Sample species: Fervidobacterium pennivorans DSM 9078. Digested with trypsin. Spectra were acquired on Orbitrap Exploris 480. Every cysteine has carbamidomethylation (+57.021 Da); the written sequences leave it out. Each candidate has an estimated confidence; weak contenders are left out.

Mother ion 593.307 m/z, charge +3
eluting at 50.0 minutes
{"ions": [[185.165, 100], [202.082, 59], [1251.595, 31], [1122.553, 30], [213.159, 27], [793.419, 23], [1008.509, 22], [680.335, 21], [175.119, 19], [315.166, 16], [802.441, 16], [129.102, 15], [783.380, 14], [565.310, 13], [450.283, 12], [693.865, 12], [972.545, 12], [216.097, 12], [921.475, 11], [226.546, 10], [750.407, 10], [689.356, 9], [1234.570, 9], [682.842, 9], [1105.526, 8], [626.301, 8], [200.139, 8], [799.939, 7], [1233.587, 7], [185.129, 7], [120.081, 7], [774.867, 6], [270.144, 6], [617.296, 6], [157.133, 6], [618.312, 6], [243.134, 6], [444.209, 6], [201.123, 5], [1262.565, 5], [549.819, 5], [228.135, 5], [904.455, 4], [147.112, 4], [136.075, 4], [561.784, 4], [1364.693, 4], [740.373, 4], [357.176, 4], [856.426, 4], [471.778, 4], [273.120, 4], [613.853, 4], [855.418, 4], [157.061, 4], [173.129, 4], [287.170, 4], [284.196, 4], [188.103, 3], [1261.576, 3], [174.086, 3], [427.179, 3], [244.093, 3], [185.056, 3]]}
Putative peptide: VISNIENSQLDDFKR, high
Mods: none
Formula: C76H124N22O27
Calculated mass: 1776.9006 Da
Intensity explained: 74%
Cleavages seen: 11 of 14
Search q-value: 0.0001
Neutral mass: 1776.899 Da
Matched peaks:
imm. F	120.081
internal IS-CO	173.129
internal SN-CO	174.086
y1	175.119
a2	185.165
internal SQ-CO	188.103
internal NI-CO	200.139
internal IS	201.123
internal SN	202.082
b2	213.159
internal SQ	216.097
internal NI	228.135
internal IE	243.134
internal EN	244.093
internal ISN	315.166
internal NIE	357.176
internal SNIE	444.209
y3	450.283
y9^2	561.784
y4	565.310
y10-H2O^2	617.296
y10^2	626.301
y5	680.335
y11^2	682.842
y13-NH3^2	774.867
y13^2	783.380
y6	793.419
y7-NH3	904.455
y7	921.475
y8	1008.509
y9-NH3	1105.526
y9	1122.553
y10-H2O	1233.587
y10-NH3	1234.570
y10	1251.595